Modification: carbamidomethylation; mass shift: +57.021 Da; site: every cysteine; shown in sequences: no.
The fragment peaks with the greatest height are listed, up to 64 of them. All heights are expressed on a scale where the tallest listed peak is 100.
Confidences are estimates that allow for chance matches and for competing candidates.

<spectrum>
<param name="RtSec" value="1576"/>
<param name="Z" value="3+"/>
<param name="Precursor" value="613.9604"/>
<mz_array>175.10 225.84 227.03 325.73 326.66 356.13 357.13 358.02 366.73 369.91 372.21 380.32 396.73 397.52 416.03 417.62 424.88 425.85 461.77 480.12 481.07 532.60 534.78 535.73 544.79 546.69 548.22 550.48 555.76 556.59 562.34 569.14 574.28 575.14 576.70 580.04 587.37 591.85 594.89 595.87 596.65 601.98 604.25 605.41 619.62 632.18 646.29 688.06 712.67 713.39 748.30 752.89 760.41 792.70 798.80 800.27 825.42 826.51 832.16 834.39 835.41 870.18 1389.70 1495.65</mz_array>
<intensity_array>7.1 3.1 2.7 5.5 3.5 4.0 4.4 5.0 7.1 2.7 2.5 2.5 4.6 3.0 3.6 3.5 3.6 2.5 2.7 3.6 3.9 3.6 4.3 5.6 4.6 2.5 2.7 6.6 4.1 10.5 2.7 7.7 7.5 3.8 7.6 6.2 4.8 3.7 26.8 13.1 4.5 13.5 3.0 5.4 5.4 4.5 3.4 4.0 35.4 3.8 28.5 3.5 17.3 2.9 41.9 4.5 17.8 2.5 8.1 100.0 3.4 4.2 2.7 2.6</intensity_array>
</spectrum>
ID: TAATAWTEGFNDKNSAR
How sure: confident
Other possibilities: none
Precursor mass error: +2.5 ppm | Share of listed intensity explained: 53% | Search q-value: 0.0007 | Protein match: Pyruvate-ferredoxin/flavodoxin oxidoreductase (C8U37_108128, A0A2T5IL92) | Species: Trichococcus patagoniensis | Order taken from the database: T1-A2, G9-A16
Matched peaks:
175.10: y(1)
416.03: b(5)
556.59: y(15)^3
569.14: y(10)^2
601.98: b(6)
619.62: y(11)^2
712.67: y(12)^2
748.30: y(13)^2
798.80: y(14)^2
825.42: y(15)-H2O^2
832.16: b(8)
834.39: y(15)^2
1495.65: y(13)

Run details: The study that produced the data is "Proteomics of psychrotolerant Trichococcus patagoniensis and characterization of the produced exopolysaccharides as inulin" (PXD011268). Sample: Trichococcus patagoniensis. The sample: strain: DSM 18806T; material: cells; treatment: growth at 30 °C; extract: French press lysate, in-gel tryptic digest; fraction: gel slice d. Enzyme: trypsin. The spectra come from LTQ Orbitrap, and fragmentation was by CID. Fragments were measured at unit resolution, so match them within 0.5 m/z.